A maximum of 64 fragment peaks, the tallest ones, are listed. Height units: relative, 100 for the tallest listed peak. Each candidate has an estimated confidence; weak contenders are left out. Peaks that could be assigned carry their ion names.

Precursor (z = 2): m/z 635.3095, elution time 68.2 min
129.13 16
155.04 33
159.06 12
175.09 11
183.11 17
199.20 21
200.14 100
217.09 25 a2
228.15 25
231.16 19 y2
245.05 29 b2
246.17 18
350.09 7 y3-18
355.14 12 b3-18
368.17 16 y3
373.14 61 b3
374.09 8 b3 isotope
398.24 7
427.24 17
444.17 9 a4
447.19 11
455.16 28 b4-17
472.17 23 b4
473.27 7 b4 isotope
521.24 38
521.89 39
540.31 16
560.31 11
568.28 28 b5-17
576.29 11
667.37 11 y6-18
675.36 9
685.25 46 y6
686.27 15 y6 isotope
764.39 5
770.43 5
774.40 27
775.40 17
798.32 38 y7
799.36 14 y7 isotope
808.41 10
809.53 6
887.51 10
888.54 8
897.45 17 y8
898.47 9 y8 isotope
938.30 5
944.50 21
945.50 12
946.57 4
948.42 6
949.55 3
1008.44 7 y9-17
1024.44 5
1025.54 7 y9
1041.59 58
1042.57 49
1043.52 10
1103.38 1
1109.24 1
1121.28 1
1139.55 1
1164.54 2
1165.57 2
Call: DEQVIGIFHPD, near certain
Modifications: none | Chemical formula: C57H84N14O19 | Monoisotopic mass: 1268.6037 Da | Explained intensity: 39% | Bond coverage: 6 of 10 | Stretches of unproven order: D1-E2, G6-F8, P10-D11

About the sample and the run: Digestion enzyme: trypsin. The instrument was Orbitrap Fusion, and the fragmentation method was HCD. MS2 resolution: low (0.5 m/z tolerance).